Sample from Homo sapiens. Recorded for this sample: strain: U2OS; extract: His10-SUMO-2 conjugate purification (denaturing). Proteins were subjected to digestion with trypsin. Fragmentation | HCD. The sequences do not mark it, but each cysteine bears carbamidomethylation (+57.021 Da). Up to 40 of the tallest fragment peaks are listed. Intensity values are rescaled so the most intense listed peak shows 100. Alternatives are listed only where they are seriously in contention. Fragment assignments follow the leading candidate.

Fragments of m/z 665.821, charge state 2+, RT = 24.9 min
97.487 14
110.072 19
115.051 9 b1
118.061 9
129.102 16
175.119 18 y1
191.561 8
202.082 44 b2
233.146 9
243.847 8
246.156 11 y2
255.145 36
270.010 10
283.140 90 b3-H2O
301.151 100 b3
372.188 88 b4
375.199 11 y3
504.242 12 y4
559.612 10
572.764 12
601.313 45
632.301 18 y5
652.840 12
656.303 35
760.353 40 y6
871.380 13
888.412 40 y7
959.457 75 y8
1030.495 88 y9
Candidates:
1. [Carbamyl]-ASVAAQQQEEAR (0.99)
Chemical formula: C52H87N19O22; Monoisotopic mass: 1329.6273 Da; Bonds covered: 11 of 11; Source protein: E3 ubiquitin-protein ligase ZNF598 (ZNF598, Q86UK7); Location: 351-362; Species: Homo sapiens; Order not fixed by the main ion series: none